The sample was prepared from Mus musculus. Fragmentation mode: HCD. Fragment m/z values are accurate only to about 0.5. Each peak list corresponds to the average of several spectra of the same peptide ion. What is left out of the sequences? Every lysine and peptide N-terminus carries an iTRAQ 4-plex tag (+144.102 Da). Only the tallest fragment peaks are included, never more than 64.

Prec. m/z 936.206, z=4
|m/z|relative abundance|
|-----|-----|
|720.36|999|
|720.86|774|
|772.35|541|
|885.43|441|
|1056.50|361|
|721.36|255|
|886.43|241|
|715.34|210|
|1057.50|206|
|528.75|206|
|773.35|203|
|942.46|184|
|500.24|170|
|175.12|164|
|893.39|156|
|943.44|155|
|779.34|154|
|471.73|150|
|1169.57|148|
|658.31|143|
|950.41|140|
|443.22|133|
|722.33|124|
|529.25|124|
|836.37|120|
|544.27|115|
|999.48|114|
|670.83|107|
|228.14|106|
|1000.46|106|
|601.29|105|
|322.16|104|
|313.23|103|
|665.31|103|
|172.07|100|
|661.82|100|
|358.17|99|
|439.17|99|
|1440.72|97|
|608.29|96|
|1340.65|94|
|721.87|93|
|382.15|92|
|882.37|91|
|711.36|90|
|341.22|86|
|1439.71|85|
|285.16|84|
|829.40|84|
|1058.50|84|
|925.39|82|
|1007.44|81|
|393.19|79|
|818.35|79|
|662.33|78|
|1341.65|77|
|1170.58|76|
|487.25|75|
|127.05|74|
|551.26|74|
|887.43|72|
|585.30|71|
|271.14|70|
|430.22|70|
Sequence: RGARKRRSSRRS[+79.9663]AGGS[+79.9663]AGPGGATGGGIGGGDEPGSP
Estimated confidence: 10%
Competing matches: RGARKRRSS[+79.9663]RRSAGGS[+79.9663]AGPGGATGGGIGGGDEPGSP [10%]; RGARKRRS[+79.9663]SRRSAGGS[+79.9663]AGPGGATGGGIGGGDEPGSP [10%]; RGARKRRSS[+79.9663]RRS[+79.9663]AGGSAGPGGATGGGIGGGDEPGSP [10%]
Peak identities (best match): {"y18++": 720.36, "y9+": 772.35, "y10+": 885.43, "y13+": 1056.50, "y10+ isotope": 886.43, "y8+": 715.34, "y13+ isotope": 1057.50, "y9+ isotope": 773.35, "y11+": 942.46, "y7+": 658.31, "y12+": 999.48, "y6+": 601.29, "b2+": 358.17, "b2-NH3+": 341.22, "y18+": 1439.71, "y28+++": 829.40}